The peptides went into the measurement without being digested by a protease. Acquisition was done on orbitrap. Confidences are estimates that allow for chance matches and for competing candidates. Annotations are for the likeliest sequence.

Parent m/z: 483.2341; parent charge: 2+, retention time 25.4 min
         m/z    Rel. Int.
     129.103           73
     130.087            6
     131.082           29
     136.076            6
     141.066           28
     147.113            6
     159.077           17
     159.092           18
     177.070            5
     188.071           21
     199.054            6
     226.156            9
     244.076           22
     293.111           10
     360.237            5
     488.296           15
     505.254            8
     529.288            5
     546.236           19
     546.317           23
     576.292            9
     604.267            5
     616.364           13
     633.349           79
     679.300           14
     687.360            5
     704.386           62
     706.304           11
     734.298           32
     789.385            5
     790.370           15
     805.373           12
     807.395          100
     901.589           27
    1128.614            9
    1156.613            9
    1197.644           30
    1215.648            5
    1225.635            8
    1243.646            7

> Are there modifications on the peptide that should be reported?
No, none.

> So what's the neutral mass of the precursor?
Neutral mass = 2 × (m/z − 1.00728) = 964.454 Da.

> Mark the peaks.
147.113  y1 +K
360.237  y3 +RG
546.317  y4 +W
633.349  y5 +S
704.386  y6 +A
807.395  y7 +C
159.077  b2 +GT
129.103  y1-18
130.087  y1-17
529.288  y4-17
687.360  y6-17
789.385  y7-18
790.370  y7-17
141.066  b2-18
244.076  b3-18
131.082  a2
159.092  immonium W

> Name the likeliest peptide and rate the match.
GTCASWRGK, probability 99%